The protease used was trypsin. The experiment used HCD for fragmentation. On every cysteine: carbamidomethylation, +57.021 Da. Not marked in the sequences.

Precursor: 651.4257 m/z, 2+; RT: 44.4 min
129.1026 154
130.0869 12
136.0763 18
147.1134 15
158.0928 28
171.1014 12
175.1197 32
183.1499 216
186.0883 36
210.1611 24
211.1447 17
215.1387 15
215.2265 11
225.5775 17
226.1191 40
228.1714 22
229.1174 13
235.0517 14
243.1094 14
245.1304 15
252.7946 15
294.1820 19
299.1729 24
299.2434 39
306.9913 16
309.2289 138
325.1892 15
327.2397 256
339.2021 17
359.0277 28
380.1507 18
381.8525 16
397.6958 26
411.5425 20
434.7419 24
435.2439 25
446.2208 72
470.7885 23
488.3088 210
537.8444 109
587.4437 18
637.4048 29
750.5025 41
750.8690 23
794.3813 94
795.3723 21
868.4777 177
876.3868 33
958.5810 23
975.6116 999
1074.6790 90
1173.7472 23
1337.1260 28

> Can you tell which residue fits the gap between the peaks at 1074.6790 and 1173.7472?
Gap 99.0682: valine (V), residue mass 99.0684.

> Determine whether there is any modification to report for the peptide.
Negative.

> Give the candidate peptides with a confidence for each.
KVVPQLVHILR
Certainty: 0.99

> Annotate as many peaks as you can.
158.09 is y1-NH3, 175.12 is y1, 210.16 is b2-H2O, 211.14 is b2-NH3, 226.12 is PQ internal, 228.17 is b2, 299.24 is a3, 309.23 is b3-H2O, 325.19 is VPQ internal, 327.24 is b3, 339.20 is PQL internal, 488.31 is y8²⁺, 537.84 is y9²⁺, 750.50 is y6, 958.58 is y8-NH3, 975.61 is y8, 1074.68 is y9, 1173.75 is y10

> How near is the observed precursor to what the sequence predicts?
Computed m/z 651.4244, giving +1.9 ppm error.

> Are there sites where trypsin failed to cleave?
No cut occurred after K1, so the count is 1.

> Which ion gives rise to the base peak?
The peak at m/z 975.6116 belongs to y8, i.e. the last 8 residues (PQLVHILR), charge 1+.